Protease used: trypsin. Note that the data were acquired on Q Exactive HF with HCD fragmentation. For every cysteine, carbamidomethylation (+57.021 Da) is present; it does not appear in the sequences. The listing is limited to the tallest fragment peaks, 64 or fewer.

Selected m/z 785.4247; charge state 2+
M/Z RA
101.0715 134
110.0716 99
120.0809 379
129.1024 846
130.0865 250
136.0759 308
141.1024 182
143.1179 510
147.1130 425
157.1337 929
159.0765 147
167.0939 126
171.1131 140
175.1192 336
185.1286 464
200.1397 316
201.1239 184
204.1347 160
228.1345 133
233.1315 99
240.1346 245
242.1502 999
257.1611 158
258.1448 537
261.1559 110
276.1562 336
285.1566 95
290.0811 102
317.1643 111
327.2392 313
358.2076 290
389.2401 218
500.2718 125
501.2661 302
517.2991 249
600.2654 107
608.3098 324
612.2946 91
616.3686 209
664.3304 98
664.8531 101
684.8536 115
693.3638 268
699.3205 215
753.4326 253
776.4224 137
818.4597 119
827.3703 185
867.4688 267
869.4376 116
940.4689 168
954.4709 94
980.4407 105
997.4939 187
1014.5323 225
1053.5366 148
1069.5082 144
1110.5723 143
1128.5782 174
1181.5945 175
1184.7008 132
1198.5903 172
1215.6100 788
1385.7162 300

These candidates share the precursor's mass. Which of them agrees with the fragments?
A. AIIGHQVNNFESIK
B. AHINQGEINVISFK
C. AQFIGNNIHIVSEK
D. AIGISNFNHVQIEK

Answer: D
Counting the matched b and y ions gives 6 for A, 1 for B, 3 for C and 18 for D.

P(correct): 99%
Peaks accounted for: 147.1130 [y1 +K], 276.1562 [y2 +E], 389.2401 [y3 +I], 517.2991 [y4 +Q], 616.3686 [y5 +V], 753.4326 [y6 +H], 867.4688 [y7 +N], 1014.5323 [y8 +F], 1128.5782 [y9 +N], 1215.6100 [y10 +S], 608.3098 [y10^2+], 664.8531 [y11^2+ +I], 1385.7162 [y12 +G], 693.3638 [y12^2+], 185.1286 [b2 +AI], 242.1502 [b3 +G], 954.4709 [b9], 1181.5945 [b11 +VQ], 129.1024 [y1-H2O], 130.0865 [y1-NH3], 258.1448 [y2-H2O], 500.2718 [y4-NH3], 1110.5723 [y9-H2O], 1198.5903 [y10-NH3], 684.8536 [y12-NH3^2+], 157.1337 [a2], 776.4224 [precursor-H2O^2+], 143.1179 [IG-CO internal], 171.1131 [IG internal], 200.1397 [VQ-CO internal], 201.1239 [IS internal], 228.1345 [VQ internal], 101.0715 [Q immonium], 110.0716 [H immonium], 120.0809 [F immonium]